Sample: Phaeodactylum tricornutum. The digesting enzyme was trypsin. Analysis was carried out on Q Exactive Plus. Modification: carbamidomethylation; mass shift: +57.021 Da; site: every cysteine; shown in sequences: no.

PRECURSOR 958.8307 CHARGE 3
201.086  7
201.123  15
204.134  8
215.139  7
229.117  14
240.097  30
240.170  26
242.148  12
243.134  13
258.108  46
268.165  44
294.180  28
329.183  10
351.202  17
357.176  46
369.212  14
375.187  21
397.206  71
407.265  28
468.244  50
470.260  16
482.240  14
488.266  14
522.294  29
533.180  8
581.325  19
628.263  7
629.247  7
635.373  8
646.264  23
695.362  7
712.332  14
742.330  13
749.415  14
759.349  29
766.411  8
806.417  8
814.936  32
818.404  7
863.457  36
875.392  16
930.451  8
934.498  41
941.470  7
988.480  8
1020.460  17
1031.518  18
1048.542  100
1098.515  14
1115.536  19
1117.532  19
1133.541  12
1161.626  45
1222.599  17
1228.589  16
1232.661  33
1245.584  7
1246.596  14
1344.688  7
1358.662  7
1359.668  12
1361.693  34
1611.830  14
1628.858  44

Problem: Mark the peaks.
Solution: 201.09 int(EA) | 201.12 int(IS) | 204.13 y3^2+ | 215.14 int(IE-CO) | 229.12 int(DL) | 243.13 int(IE) | 258.11 b3-H2O | 268.17 int(LPG) | 294.18 y2 | 357.18 b4-H2O | 375.19 b4 | 397.21 int(PGIE) | 407.27 y3 | 468.24 int(PGIEA) | 470.26 b5-H2O | 488.27 b5 | 522.29 y4 | 581.33 y10^2+ | 635.37 y5 | 749.42 y6 | 759.35 b8-NH3 | 766.41 y14^2+ | 806.42 y15-NH3^2+ | 814.94 y15^2+ | 863.46 y7 | 934.50 y8 | 1020.46 b10 | 1031.52 y9-NH3 | 1048.54 y9 | 1115.54 b11-H2O | 1133.54 b11 | 1161.63 y10 | 1228.59 b12-H2O | 1232.66 y11 | 1246.60 b12 | 1344.69 y12-NH3 | 1361.69 y12 | 1611.83 y15-NH3 | 1628.86 y15

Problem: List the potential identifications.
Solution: STSVISSNEDLLPGIEAINANNLDLFK (confidence 99%)

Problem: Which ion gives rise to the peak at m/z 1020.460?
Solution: The peak at m/z 1020.460 is b10: the first 10 residues (STSVISSNED), charge 1+.

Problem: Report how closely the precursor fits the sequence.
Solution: Referenced to the computed m/z of 958.8292, the error is +1.5 ppm.